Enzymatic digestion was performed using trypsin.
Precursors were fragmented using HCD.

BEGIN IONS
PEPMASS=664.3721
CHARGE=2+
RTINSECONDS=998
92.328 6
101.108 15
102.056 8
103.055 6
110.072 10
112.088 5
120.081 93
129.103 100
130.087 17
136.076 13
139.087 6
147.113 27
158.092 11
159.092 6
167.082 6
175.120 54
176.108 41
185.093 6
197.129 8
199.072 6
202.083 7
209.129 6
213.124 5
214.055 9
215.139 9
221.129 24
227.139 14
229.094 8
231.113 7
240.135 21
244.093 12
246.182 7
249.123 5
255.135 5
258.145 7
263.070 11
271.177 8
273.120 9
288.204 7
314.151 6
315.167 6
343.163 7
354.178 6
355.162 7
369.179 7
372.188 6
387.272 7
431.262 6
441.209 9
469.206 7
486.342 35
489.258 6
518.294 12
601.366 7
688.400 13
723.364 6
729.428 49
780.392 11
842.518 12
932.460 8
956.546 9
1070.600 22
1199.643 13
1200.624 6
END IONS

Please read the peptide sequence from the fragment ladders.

The precursor m/z of 664.3721 at charge 2+ translates to a neutral mass of 1326.730 Da.

Start at 19.018 (water plus a proton) and follow the y series from the C-terminus:
y1 175.120: +156.102 = R
y2 288.204: +113.084 = L/I
y3 387.272: +99.068 = V
y4 486.342: +99.070 = V
y5 601.366: +115.024 = D
y 729.428: +128.062 = a gap, perhaps Q, or A + G
y 842.518: +113.090 = L/I
y 1070.600: +228.082 = a gap, perhaps M + P, or N + N
y 1199.643: +129.043 = E
What is left from the last y ion to MH+: 128.09 = K

Series: b; read from: N-terminus; start: a proton (1.007):
b2 258.145: +257.138 = a gap, perhaps E + K, or R + T
b3 372.188: +114.043 = N

Between the cleavages of b 372.188 and y 842.518, by the precursor mass: 114.04 = N

Reading, N- to C-terminus: KENNL{128.062}DVVLR (unresolved stretches are given as masses). L stands for leucine or isoleucine, which have the same mass.

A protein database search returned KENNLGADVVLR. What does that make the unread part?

GA accounts for the 128.062 gap (calc. 128.059).
Its calculated mass is 1326.726 Da, and the precursor gives 1326.730.

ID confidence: almost certain, 99%
Ions assigned: 101.108 a1, 102.056 E immonium, 112.088 R-NH3 immonium, 158.092 y1-NH3, 175.120 y1, 240.135 b2-H2O, 244.093 int. GAD, 258.145 b2, 271.177 y2-NH3, 288.204 y2, 343.163 int. GADV, 354.178 b3-H2O, 355.162 b3-NH3, 372.188 b3, 387.272 y3, 469.206 b4-NH3, 486.342 y4, 601.366 y5, 729.428 y7, 842.518 y8, 1070.600 y10, 1199.643 y11